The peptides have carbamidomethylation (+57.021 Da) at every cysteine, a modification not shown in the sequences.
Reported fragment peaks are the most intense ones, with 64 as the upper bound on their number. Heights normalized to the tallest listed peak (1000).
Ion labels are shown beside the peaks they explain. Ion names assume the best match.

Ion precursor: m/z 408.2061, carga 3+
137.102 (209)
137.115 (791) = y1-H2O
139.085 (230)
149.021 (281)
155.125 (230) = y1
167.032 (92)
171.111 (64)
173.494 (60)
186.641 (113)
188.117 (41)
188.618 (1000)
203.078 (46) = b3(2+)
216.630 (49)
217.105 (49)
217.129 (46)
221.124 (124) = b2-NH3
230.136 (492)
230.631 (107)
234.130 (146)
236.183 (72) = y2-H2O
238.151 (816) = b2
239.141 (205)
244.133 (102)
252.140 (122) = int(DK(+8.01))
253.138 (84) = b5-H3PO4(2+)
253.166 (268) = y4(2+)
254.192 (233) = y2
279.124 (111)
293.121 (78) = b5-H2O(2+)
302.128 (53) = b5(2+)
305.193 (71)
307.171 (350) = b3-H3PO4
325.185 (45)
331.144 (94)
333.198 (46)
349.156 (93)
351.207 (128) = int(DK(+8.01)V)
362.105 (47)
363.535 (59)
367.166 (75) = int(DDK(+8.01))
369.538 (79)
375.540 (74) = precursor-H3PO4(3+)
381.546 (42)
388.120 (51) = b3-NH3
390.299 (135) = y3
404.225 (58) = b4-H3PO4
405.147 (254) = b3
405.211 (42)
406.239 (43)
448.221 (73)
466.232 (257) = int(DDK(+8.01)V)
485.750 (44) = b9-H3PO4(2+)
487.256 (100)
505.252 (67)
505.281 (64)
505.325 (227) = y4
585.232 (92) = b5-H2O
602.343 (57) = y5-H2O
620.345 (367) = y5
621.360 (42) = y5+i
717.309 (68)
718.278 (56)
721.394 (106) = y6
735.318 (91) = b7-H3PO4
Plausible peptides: {"AR(+10.01)S(+79.97)PTDDK(+8.01)VK(+8.01)": "high, 99%"}
Molecular formula: C28[13C]18H82N7[15N]8O20P | Explained intensity: 54% | Measured neutral mass: 1221.596 Da

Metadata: The sample analysed here came from Homo sapiens. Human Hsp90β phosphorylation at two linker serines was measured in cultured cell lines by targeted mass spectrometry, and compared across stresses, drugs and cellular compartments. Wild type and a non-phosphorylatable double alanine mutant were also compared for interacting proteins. Run on Orbitrap Fusion.